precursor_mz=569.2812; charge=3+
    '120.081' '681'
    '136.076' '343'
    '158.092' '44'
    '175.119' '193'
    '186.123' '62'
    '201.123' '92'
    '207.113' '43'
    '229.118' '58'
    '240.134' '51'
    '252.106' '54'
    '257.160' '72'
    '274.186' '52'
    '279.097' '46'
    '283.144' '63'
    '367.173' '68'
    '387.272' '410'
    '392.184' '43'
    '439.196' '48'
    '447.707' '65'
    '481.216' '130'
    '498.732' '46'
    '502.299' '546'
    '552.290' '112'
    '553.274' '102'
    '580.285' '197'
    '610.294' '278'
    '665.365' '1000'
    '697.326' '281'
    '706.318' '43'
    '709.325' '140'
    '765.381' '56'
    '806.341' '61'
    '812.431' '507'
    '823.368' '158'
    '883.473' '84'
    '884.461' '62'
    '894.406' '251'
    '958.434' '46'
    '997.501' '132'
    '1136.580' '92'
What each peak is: 175.119: y(1), 274.186: y(2), 387.272: y(3), 502.299: y(4), 665.365: y(5), 812.431: y(6), 883.473: y(7), 997.501: y(8), 367.173: b(3), 481.216: b(4), 580.285: b(5), 709.325: b(6), 823.368: b(7), 894.406: b(8), 447.707: b(8)^2, 158.092: y(1)-NH3, 257.160: y(2)-NH3, 806.341: b(7)-NH3, 439.196: b(8)-NH3^2, 552.290: a(5), 201.123: internal VE-CO, 229.118: internal VE, 279.097: internal YD, 392.184: internal YDL, 120.081: imm(F), 136.076: imm(Y)
Proposed peptide: TQHNVENAFYDLVR
Chance of being right: 99%
Competing matches: none
PTMs: none
Elemental formula: C75H112N22O24
Backbone bonds with an ion: 11 of 13
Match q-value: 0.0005
Species: Sordaria macrospora
Residues the ladder does not order: T1-H3

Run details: Organism of origin: Sordaria macrospora. Conditions of this sample: material: mycelium; medium: biomalt maize medium (BMM), liquid; time: 3 days growth; extract: anti-TagRFP-T pulldown, in-gel tryptic digest. The proteins had been digested by trypsin. Instrument used: Q Exactive HF. Fragment m/z values are singly charged equivalents where a charge could be assigned, and as recorded otherwise.